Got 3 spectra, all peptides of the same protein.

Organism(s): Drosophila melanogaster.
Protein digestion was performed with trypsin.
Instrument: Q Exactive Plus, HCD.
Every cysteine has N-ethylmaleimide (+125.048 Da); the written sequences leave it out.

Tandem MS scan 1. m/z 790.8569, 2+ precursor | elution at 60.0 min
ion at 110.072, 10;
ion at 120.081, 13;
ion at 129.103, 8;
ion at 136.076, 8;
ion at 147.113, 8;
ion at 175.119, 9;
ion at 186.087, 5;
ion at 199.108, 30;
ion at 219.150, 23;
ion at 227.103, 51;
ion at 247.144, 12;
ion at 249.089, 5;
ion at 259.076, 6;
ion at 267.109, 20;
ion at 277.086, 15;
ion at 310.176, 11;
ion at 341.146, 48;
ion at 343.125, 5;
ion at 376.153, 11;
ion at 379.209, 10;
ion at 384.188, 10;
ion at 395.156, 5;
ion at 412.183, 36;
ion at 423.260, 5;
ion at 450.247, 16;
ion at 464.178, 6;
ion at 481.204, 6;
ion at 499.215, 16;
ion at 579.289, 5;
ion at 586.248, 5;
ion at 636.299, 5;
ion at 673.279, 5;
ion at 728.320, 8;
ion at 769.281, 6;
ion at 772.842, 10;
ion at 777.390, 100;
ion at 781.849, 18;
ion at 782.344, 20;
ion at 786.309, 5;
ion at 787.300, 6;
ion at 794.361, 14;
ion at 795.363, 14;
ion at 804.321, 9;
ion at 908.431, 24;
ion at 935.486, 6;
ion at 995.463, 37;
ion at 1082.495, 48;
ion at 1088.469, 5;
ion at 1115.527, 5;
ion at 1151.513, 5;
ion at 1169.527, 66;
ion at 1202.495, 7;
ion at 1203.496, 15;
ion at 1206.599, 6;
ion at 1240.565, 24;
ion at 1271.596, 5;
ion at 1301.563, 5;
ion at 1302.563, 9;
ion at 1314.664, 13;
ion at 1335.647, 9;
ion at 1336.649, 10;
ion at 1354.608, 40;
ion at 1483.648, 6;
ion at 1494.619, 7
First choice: PENASSSMPTEAGFR - 99%
Assignments:
* 120.081 = imm(F)
* 175.119 = y1
* 186.087 = int. NA
* 199.108 = a2
* 227.103 = b2
* 341.146 = b3
* 379.209 = y3
* 384.188 = a4
* 395.156 = b4-NH3
* 412.183 = b4
* 450.247 = y4
* 481.204 = b5-H2O
* 499.215 = b5
* 579.289 = y5
* 586.248 = b6
* 673.279 = b7
* 777.390 = y7
* 781.849 = precursor-H2O++
* 782.344 = precursor-NH3++
* 786.309 = b8-H2O
* 787.300 = b8-NH3
* 804.321 = b8
* 908.431 = y8
* 995.463 = y9
* 1082.495 = y10
* 1151.513 = y11-H2O
* 1169.527 = y11
* 1202.495 = b12
* 1240.565 = y12
* 1354.608 = y13
* 1483.648 = y14

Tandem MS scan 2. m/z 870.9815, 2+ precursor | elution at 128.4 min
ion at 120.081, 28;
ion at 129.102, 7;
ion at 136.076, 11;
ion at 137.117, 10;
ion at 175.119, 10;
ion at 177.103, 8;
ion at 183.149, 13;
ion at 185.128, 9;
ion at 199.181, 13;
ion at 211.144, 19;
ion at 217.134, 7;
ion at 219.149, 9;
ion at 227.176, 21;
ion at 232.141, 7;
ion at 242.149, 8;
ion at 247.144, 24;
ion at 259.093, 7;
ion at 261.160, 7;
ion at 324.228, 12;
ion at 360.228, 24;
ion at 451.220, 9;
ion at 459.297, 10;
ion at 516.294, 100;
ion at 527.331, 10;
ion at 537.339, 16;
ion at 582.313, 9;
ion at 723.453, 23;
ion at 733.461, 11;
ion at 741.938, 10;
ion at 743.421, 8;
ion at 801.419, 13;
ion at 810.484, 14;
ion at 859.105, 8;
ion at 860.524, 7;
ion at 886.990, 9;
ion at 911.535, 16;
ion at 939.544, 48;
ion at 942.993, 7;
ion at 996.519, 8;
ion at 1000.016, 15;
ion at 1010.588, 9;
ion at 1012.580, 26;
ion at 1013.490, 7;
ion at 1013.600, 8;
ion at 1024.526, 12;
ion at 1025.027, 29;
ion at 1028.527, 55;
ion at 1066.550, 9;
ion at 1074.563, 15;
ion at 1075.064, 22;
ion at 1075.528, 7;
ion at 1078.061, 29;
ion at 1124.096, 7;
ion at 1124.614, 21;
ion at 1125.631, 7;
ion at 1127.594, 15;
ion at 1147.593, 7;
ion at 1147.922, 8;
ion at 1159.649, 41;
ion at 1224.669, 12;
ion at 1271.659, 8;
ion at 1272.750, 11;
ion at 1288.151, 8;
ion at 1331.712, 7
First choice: EEPIIFTTSPVPVVGR - 99%
Assignments:
* 120.081 = imm(F)
* 175.119 = y1
* 232.141 = y2
* 259.093 = b2
* 324.228 = int. PII
* 451.220 = b4-H2O
* 527.331 = y5
* 582.313 = b5
* 723.453 = y7
* 741.938 = y14++
* 810.484 = y8
* 911.535 = y9
* 1012.580 = y10
* 1159.649 = y11
Probably mixed in: ILLEM[Oxidation]NAPVNIPPFR, 2+, precursor 870.48. Ions: b2 227.176, y4 516.294, y6 743.421, b7 801.419, y8 939.544, b11 1224.669, y11 1271.659

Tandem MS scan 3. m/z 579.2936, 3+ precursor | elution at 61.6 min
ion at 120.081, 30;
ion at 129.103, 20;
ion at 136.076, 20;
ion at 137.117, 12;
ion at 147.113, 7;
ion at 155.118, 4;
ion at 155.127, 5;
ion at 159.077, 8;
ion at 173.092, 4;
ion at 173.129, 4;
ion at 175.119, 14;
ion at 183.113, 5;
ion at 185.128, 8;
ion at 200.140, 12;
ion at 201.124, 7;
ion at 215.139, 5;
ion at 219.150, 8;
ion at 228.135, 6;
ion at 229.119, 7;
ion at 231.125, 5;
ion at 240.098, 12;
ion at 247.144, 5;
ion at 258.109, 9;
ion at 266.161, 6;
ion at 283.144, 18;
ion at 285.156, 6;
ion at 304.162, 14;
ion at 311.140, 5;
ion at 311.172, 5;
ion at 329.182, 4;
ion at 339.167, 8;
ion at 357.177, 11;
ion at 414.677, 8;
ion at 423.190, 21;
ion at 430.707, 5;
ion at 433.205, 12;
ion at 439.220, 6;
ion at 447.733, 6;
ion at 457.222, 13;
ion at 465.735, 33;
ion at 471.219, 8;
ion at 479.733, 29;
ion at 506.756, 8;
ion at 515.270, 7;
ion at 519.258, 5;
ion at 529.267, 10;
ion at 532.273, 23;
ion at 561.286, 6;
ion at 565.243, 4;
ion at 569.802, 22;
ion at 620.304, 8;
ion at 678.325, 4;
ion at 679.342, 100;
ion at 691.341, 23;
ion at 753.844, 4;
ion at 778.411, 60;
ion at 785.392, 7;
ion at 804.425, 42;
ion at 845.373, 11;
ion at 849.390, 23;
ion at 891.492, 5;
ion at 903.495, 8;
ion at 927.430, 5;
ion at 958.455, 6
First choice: KHFGNM[Oxidation]NLVFVEER - 99%
Assignments:
* 120.081 = imm(F)
* 175.119 = y1
* 200.140 = int. NL-CO
* 201.124 = int. VE-CO
* 219.150 = int. VF-CO
* 228.135 = int. NL
* 229.119 = int. VE
* 247.144 = int. VF
* 266.161 = b2
* 304.162 = y2
* 414.677 = b7-NH3++
* 423.190 = b7++
* 433.205 = y3
* 471.219 = b8-NH3++
* 479.733 = b8++
* 529.267 = b9++
* 532.273 = y4
* 679.342 = y5
* 778.411 = y6
* 845.373 = b7
* 891.492 = y7
* 958.455 = b8

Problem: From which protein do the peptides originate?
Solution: LD35592p (Dmel\CG5439, Q9VK31).

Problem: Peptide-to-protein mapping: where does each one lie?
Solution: PENASSSMPTEAGFR (2-16), EEPIIFTTSPVPVVGR (224-239), KHFGNMNLVFVEER (470-483).

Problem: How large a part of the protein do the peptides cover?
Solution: covered=45; length=520 residues; coverage=9%